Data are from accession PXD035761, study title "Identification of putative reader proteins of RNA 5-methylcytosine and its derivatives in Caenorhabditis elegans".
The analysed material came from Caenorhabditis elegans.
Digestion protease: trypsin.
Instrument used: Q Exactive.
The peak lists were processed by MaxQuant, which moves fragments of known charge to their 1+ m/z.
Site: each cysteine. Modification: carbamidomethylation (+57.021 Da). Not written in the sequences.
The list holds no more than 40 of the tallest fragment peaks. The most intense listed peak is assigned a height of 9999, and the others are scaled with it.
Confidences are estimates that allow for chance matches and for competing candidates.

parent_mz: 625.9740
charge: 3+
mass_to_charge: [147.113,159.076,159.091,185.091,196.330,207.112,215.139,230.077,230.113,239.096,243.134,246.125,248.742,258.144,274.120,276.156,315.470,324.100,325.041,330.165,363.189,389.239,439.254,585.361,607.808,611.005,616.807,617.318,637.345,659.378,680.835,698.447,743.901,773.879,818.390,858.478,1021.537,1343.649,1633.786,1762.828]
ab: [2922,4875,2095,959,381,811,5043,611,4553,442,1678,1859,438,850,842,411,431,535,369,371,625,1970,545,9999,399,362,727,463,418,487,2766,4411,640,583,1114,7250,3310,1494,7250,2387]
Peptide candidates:
  LESWQEDEQRVLSEK, 0.99
Calculated monoisotopic mass: 1874.9010 Da | Precursor mass error: -0.5 ppm | Intensity explained: 38% | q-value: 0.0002 | Order taken from the database: E6-L12
Peak annotations:
  147.113 y1
  159.091 W immonium
  215.139 a2
  243.134 b2
  258.144 y2-H2O
  276.156 y2
  330.165 b3
  363.189 y3
  607.808 y10-H2O^2+
  616.807 y10^2+
  680.835 y11^2+
  773.879 y12^2+
  1343.649 y11-NH3
  1633.786 y13
  1762.828 y14